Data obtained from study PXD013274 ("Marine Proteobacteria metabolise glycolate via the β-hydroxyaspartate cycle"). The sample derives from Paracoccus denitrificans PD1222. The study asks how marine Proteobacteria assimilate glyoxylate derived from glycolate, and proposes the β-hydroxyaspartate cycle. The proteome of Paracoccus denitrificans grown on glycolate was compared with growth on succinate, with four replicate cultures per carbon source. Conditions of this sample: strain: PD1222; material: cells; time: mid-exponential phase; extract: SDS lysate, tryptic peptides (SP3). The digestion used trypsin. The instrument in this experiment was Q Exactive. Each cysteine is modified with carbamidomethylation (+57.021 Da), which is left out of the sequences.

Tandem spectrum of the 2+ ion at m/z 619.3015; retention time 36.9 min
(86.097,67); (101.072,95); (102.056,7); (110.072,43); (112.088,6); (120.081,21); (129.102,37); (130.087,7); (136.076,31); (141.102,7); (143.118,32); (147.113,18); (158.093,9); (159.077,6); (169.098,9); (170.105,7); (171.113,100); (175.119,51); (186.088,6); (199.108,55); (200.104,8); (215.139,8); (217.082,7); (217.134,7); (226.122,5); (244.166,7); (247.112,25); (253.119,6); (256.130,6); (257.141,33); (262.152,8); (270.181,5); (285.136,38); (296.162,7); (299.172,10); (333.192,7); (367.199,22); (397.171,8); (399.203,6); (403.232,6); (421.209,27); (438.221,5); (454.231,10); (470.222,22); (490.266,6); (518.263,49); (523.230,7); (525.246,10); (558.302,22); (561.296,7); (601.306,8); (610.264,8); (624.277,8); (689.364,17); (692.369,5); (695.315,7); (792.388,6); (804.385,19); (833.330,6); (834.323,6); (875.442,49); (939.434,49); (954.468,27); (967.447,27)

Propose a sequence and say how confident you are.
VAQPFATSGGM[+15.9949]R (99%)

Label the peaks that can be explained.
  175.119 y1+
  523.230 y5+
  624.277 y6+
  695.315 y7+
  939.434 y9+
  470.222 y9++
  171.113 b2+
  299.172 b3+
  158.093 y1-NH3+
  875.442 y9-CH4SO+
  438.221 y9-CH4SO++
  525.246 y10-H2O++
  143.118 a2+
  101.072 immonium Q
  112.088 immonium R-NH3
  120.081 immonium F

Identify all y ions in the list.
y1, y5, y6, y7 and y9.

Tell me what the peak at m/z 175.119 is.
mz=175.119; ion=y1+; description=the last residue (R), charge 1+

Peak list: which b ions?
b2 and b3.

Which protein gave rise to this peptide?
Uncharacterized protein (Pden_2204, A1B452), residues 136 to 147.